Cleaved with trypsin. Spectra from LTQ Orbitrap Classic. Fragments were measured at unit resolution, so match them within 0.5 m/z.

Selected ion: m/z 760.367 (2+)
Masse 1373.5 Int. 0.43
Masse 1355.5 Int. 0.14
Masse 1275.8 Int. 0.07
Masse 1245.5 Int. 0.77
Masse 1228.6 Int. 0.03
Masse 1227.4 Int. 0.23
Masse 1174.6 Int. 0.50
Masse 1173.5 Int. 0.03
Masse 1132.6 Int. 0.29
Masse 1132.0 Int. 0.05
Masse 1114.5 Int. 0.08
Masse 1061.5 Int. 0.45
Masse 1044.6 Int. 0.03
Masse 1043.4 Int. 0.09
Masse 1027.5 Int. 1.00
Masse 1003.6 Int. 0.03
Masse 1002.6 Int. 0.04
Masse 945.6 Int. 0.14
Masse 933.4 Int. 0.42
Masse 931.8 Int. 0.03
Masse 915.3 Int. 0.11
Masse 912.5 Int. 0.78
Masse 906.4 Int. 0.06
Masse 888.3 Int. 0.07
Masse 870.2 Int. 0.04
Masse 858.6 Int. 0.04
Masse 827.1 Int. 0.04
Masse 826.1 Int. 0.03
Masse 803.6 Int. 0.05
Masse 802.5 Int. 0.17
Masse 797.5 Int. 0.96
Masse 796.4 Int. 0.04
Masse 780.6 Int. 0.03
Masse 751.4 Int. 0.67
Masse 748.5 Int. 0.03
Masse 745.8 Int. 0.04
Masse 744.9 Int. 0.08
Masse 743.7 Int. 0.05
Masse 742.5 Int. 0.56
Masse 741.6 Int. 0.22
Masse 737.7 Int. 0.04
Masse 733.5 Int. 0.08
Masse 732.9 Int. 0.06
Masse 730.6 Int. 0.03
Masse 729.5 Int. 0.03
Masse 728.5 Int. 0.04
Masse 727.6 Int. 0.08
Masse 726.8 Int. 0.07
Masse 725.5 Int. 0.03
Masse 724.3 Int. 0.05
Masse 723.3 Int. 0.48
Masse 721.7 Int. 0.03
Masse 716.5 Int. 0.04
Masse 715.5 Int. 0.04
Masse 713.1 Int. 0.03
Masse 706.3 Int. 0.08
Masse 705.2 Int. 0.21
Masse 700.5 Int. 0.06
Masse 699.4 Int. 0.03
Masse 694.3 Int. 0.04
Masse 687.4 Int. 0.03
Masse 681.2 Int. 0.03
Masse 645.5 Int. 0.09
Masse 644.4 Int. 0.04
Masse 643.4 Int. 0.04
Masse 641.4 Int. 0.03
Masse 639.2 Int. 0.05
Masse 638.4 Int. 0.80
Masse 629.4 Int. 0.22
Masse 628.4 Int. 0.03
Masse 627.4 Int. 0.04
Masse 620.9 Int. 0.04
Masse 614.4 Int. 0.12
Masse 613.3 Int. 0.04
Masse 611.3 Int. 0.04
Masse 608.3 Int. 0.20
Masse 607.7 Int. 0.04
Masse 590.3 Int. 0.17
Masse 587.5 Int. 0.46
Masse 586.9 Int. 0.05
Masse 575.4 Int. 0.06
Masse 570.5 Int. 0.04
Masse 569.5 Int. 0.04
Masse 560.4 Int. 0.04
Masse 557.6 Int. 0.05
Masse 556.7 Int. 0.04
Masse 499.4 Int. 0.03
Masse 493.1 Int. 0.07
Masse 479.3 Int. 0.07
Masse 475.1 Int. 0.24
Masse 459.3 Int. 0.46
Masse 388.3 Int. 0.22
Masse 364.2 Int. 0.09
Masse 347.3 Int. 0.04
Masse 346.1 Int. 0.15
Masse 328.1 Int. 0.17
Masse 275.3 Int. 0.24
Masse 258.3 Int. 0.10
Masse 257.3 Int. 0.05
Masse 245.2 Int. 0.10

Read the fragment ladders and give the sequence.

Precursor at m/z 760.367 and 2+, hence neutral mass 1518.719 Da.

In the y series, reading runs from the C-terminus and begins at water plus a proton (19.018):
y2 275.3: +256.3 = a mass that would fit K/Q + K/Q
y3 388.3: +113.0 = L/I
y4 459.3: +71.0 = A
y6 700.5: +241.2 = a gap that fits K/Q + L/I (order open)
y7 797.5: +97.0 = P
y8 912.5: +115.0 = D
y9 1027.5: +115.0 = D
y10 1174.6: +147.1 = F
y11 1275.8: +101.2 = T
MH+ minus the last y ion: 243.9 = a gap that fits D + E, or F + P, or L/I + M, or M(+15.99) + P (order open)

b series read N-terminus first; origin at a proton (1.007):
b2 245.2: +244.2 = a gap that fits D + E, or F + P, or L/I + M, or M(+15.99) + P (order open)
b3 346.1: +100.9 = T
b5 608.3: +262.2 = a gap that fits D + F, or D + M(+15.99), or M + M, or V + Y (order open)
b6 723.3: +115.0 = D
b8 933.4: +210.1 = a gap that fits L/I + P (order open)
b9 1061.5: +128.1 = K/Q
b10 1132.6: +71.1 = A
b11 1245.5: +112.9 = L/I
Subtract the last b ion from the whole peptide (MH+, less water): 256.2 = a mass that would fit K/Q + K/Q

From b 933.4, y 700.5 and the neutral mass: 113.2 = L/I

Result: [244.2]TFDDPL(K/Q)AL[256.3], incomplete where a mass is shown. Mass does not tell L from I, so L stands for either.

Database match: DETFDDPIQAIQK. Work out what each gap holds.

244.2 Da is DE, whose residues add up to 244.070.
256.3 Da is QK, whose residues add up to 256.154.
Its calculated mass is 1518.720 Da, and the precursor gives 1518.719.

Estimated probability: 99%
Fragment matches: 245.2 b2; 257.3 y2-H2O; 275.3 y2; 328.1 b3-H2O; 346.1 b3; 388.3 y3; 459.3 y4; 475.1 b4-H2O; 587.5 y5 or y10++; 590.3 b5-H2O; 608.3 b5; 629.4 y11-H2O++; 638.4 y11++; 700.5 y6; 705.2 b6-H2O; 706.3 b6-H2O iso1; 723.3 b6; 724.3 b6 iso1; 751.4 precursor-H2O++; 797.5 y7; 912.5 y8; 915.3 b8-H2O; 933.4 b8; 1027.5 y9; 1043.4 b9-H2O; 1044.6 b9-H2O iso1; 1061.5 b9; 1114.5 b10-H2O; 1132.6 b10; 1174.6 y10; 1245.5 b11; 1275.8 y11